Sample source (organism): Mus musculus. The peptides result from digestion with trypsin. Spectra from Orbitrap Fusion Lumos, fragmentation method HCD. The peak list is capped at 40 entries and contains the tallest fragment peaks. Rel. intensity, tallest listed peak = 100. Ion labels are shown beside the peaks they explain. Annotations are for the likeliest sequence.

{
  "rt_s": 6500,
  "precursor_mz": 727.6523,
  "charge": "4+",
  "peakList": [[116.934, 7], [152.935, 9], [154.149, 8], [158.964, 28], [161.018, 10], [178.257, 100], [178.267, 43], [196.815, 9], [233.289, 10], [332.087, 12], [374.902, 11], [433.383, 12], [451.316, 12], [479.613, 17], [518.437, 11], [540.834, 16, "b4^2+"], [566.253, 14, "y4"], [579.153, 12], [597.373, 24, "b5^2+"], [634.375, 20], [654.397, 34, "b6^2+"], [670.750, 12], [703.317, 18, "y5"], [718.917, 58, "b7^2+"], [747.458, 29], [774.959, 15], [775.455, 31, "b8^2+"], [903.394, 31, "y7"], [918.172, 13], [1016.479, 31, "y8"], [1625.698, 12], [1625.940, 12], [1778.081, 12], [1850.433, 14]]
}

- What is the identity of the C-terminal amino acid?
  Arginine, R.

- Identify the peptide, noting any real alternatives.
  [+304.2071]-VEK[+304.2071]DLNELQTLIEAHFEN[+0.9840]R (prob. 0.85)

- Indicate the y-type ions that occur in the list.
  y4, y5, y7 and y8.

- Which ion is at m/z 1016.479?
  The peak at m/z 1016.479 belongs to y8, i.e. the last 8 residues (IEAHFENR), charge 1+.

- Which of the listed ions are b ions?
  b4, b5, b6, b7 and b8.